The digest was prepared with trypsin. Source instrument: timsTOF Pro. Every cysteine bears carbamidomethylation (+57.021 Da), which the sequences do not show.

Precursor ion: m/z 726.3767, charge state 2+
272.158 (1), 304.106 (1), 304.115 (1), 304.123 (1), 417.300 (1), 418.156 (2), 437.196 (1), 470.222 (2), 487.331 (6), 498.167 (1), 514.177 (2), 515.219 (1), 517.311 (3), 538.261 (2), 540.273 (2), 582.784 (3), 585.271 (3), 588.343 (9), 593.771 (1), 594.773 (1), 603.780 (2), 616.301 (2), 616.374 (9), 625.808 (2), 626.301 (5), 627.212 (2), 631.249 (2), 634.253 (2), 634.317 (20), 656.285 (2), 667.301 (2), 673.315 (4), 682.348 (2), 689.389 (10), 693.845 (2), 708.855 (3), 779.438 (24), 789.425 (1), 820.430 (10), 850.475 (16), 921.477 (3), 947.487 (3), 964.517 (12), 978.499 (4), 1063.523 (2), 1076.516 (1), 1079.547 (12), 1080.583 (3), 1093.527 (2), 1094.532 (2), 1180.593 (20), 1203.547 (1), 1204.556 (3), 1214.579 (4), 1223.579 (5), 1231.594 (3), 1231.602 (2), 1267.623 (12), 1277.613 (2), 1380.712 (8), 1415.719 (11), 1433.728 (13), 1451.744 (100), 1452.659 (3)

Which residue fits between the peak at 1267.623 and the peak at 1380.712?
The gap is 113.089, which matches leucine or isoleucine (L/I), residue mass 113.084.

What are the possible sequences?
ALSTDNAYEALKR (confident, 99%)

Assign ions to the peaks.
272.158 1 b3
304.106 1 ?
304.115 1 int STD
304.123 1 ?
417.300 1 ?
418.156 2 int STDN
437.196 1 ?
470.222 2 b5-H2O
487.331 6 y4
498.167 1 ?
514.177 2 ?
515.219 1 ?
517.311 3 ?
538.261 2 ?
540.273 2 y9^2
582.784 3 ?
585.271 3 ?
588.343 9 ?
593.771 1 ?
594.773 1 ?
603.780 2 ?
616.301 2 ?
616.374 9 y5
625.808 2 y11-NH3^2
626.301 5 ?
627.212 2 ?
631.249 2 ?
634.253 2 ?
634.317 20 y11^2
656.285 2 b7-NH3
667.301 2 ?
673.315 4 b7
682.348 2 y12-NH3^2
689.389 10 ?
693.845 2 ?
708.855 3 ?
779.438 24 y6
789.425 1 ?
820.430 10 ?
850.475 16 y7
921.477 3 ?
947.487 3 y8-NH3
964.517 12 y8
978.499 4 ?
1063.523 2 ?
1076.516 1 ?
1079.547 12 y9
1080.583 3 ?
1093.527 2 ?
1094.532 2 ?
1180.593 20 y10
1203.547 1 ?
1204.556 3 ?
1214.579 4 ?
1223.579 5 ?
1231.594 3 ?
1231.602 2 ?
1267.623 12 y11
1277.613 2 b12
1380.712 8 y12
1415.719 11 ?
1433.728 13 ?
1451.744 100 parent
1452.659 3 ?
Probably co-isolated: VEEDGTMTATAIGR/2 at m/z 725.84, with 517.311 = y5, 588.343 = y6, 689.389 = y7, 820.430 = y8, 921.477 = y9, 978.499 = y10, 1093.527 = y11